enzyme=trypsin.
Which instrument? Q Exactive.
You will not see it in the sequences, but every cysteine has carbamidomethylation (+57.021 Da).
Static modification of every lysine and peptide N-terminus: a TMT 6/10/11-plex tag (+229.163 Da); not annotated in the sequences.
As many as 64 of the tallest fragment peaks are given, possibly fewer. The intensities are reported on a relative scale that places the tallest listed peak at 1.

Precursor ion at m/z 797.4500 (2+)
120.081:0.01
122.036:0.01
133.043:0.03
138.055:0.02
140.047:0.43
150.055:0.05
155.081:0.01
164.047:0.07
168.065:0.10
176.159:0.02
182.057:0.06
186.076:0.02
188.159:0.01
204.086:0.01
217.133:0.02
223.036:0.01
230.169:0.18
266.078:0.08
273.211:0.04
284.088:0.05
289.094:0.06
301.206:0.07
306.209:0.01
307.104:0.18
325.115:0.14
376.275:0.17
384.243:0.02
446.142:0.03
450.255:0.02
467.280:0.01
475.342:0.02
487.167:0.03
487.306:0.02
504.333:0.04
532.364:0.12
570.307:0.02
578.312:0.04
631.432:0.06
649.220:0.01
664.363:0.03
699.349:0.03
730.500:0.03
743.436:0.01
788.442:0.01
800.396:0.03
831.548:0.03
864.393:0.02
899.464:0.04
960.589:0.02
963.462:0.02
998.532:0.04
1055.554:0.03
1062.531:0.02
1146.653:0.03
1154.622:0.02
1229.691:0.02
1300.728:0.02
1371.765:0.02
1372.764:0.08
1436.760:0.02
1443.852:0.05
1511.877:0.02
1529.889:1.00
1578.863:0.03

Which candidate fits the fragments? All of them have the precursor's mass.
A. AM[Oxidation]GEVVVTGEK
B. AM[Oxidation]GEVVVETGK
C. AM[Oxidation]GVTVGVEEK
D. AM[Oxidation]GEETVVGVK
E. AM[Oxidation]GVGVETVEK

It is D, AM[Oxidation]GEETVVGVK. Matching b and y ions: 4 for A, 4 for B, 3 for C, 12 for D and 4 for E.

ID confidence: 0.99
Annotation: 230.169 cleaved tag, 273.211 a1, 301.206 b1, 376.275 y1, 384.243 b2-CH4SO, 475.342 y2, 532.364 y3, 570.307 b4-CH4SO, 631.432 y4, 699.349 b5-CH4SO, 730.500 y5, 788.442 parent-H2O(2+), 800.396 b6-CH4SO, 831.548 y6, 864.393 b6, 899.464 b7-CH4SO, 960.589 y7, 963.462 b7, 998.532 b8-CH4SO, 1055.554 b9-CH4SO, 1062.531 b8, 1146.653 y9, 1154.622 b10-CH4SO, 1229.691 y10-CH4SO